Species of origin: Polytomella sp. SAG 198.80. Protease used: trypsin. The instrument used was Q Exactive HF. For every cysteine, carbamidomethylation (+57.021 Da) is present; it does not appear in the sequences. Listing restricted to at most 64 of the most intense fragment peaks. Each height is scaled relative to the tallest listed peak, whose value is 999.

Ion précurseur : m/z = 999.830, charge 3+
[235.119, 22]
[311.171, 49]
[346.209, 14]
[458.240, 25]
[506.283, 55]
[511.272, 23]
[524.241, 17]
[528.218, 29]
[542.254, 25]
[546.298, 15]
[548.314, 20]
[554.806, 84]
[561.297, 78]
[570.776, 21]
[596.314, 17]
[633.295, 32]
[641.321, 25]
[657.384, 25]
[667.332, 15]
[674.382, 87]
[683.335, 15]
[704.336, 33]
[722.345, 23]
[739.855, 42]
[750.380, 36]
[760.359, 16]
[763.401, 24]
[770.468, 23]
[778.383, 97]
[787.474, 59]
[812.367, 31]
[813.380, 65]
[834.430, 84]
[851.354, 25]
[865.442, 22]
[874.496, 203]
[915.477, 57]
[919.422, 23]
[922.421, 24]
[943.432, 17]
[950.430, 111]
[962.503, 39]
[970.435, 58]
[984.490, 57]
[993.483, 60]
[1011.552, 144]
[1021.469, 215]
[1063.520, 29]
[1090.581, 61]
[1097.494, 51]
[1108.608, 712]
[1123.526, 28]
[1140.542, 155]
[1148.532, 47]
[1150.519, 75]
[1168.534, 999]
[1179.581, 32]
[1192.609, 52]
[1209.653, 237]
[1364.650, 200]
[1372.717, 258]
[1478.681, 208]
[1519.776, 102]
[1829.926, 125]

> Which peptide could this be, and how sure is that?
1. AVGEGQVHGDAFPVNFYTPHSILSQAQK, probability 99%

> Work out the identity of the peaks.
346.209 y3+
561.297 y5+
674.382 y6+
787.474 y7+
874.496 y8+
1011.552 y9+
506.283 y9++
1108.608 y10+
554.806 y10++
1209.653 y11+
1372.717 y12+
1519.776 y13+
1829.926 y16+
915.477 y16++
542.254 b6+
641.321 b7+
778.383 b8+
950.430 b10+
1021.469 b11+
1168.534 b12+
633.295 b13++
1364.650 b14+
1478.681 b15+
739.855 b15++
813.380 b16++
1090.581 y10-H2O+
546.298 y10-NH3++
524.241 b6-H2O+
1150.519 b12-H2O+
1097.494 b21-NH3++
1140.542 a12+
235.119 int PH
311.171 int PVN
458.240 int FPVN
548.314 int PHSIL
722.345 int PVNFYT

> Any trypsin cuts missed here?
The peptide contains none.